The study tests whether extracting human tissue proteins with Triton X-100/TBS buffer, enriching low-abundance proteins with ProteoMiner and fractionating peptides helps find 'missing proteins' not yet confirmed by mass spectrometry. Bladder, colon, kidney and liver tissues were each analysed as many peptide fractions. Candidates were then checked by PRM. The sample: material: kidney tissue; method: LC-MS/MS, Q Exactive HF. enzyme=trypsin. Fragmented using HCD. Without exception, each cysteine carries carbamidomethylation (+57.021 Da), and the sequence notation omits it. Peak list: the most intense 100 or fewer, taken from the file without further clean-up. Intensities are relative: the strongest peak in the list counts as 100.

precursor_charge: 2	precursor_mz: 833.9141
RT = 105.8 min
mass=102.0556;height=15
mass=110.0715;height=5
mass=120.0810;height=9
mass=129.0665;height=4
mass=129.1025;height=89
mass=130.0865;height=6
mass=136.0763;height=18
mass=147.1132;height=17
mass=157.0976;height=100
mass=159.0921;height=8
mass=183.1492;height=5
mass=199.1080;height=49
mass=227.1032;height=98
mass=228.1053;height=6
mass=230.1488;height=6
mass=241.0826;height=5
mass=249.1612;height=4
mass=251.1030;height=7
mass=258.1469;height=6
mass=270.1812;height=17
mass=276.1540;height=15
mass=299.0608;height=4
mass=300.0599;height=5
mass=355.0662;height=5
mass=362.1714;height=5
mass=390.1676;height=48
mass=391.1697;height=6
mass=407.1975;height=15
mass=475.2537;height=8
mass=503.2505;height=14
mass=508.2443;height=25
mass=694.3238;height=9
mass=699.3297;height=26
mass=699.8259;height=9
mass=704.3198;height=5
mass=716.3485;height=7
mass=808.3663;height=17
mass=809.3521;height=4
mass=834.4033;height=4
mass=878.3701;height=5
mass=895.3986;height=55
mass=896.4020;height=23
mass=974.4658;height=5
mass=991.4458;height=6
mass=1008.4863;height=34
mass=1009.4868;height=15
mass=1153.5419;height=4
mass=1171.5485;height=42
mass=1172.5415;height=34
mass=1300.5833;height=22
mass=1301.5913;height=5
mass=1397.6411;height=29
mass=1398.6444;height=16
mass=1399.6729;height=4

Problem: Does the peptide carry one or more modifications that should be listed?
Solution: Yes, it is modified: carbamylation on the N-terminus.

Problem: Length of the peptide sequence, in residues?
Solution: It has 13 residues.

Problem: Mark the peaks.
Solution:
| m/z | ion |
|---|---|
| 147.1132 | y1 |
| 276.1540 | y2 |
| 407.1975 | y3 |
| 508.2443 | y4 |
| 694.3238 | y5 |
| 808.3663 | y6 |
| 895.3986 | y7 |
| 1008.4863 | y8 |
| 1171.5485 | y9 |
| 1300.5833 | y10 |
| 1397.6411 | y11 |
| 699.3297 | y11(2+) |
| 157.0976 | b1 |
| 270.1812 | b2 |
| 130.0865 | y1-NH3 |
| 258.1469 | y2-H2O |
| 390.1676 | y3-NH3 |
| 878.3701 | y7-NH3 |
| 1153.5419 | y9-H2O |
| 129.1025 | a1 |
| 199.1080 | internal PE-CO |
| 227.1032 | internal PE |
| 503.2505 | internal LPEY |
| 102.0556 | imm(E) |
| 136.0763 | imm(Y) |
| 159.0921 | imm(W) |
| 228.1053 | internal PE iso1 |
| 391.1697 | y3-NH3 iso1 |
| 699.8259 | y11(2+) iso1 |
| 896.4020 | y7 iso1 |
| 1009.4868 | y8 iso1 |
| 1172.5415 | y9 iso1 |
| 1301.5913 | y10 iso1 |
| 1398.6444 | y11 iso1 |

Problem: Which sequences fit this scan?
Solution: (carb)-ILPEYLSNWTMEK
Est. probability: 0.99